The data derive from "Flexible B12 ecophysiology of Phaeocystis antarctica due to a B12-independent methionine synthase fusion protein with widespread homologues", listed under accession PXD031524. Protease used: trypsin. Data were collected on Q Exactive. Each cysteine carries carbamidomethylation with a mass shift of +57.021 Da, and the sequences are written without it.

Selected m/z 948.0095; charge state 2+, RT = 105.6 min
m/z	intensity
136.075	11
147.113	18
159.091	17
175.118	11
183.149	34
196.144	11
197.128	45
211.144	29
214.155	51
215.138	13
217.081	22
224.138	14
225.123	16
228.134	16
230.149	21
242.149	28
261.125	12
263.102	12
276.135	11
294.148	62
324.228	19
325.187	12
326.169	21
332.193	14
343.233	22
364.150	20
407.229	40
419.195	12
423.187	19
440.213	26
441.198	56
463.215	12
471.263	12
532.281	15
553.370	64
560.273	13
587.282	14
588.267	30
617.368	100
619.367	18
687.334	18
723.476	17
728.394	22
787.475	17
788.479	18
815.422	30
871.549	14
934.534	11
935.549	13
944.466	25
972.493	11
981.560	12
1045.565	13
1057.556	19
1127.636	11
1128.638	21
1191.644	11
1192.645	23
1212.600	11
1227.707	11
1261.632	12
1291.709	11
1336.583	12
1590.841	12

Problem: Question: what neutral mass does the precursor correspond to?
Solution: Take the m/z, subtract 1.00728, multiply what remains by 2, and you get 1894.004 Da.

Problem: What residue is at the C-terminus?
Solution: Lysine (K).

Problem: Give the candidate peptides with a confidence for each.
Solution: QLTDFVEQFGLPIIM[+15.9949]K (confidence 90%)

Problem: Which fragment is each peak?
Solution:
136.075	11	?
147.113	18	y1
159.091	17	?
175.118	11	?
183.149	34	int. LP-CO
196.144	11	?
197.128	45	int. LT-H2O
211.144	29	int. LP
214.155	51	a2
215.138	13	int. LT
217.081	22	int. TD
224.138	14	b2-H2O
225.123	16	b2-NH3
228.134	16	?
230.149	21	y2-CH4SO
242.149	28	b2
261.125	12	int. IM[+15.9949]
263.102	12	int. DF
276.135	11	y2-H2O
294.148	62	y2
324.228	19	int. LPI
325.187	12	b3-H2O
326.169	21	b3-NH3
332.193	14	?
343.233	22	y3-CH4SO
364.150	20	int. TDF
407.229	40	y3
419.195	12	?
423.187	19	?
440.213	26	b4-H2O
441.198	56	b4-NH3
463.215	12	int. TDFV
471.263	12	int. PIIM[+15.9949]
532.281	15	?
553.370	64	y5-CH4SO
560.273	13	?
587.282	14	b5-H2O
588.267	30	b5-NH3
617.368	100	y5
619.367	18	?
687.334	18	b6-NH3
723.476	17	y7-CH4SO
728.394	22	?
787.475	17	y7
788.479	18	?
815.422	30	?
871.549	14	?
934.534	11	y8
935.549	13	?
944.466	25	?
972.493	11	?
981.560	12	?
1045.565	13	y9-NH3
1057.556	19	?
1127.636	11	y10-CH4SO
1128.638	21	?
1191.644	11	y10
1192.645	23	?
1212.600	11	?
1227.707	11	?
1261.632	12	?
1291.709	11	?
1336.583	12	?
1590.841	12	?

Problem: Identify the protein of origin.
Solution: Pyruvate carboxylase (PANT1444_LOCUS3709, A0A7S0HFK9), residues 178 to 193.

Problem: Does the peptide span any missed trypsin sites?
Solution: None were missed.

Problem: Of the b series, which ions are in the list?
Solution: b2.

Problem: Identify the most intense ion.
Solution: The ion y5 gives the peak at m/z 617.368; it corresponds to the last 5 residues (PIIMK), charge 1+.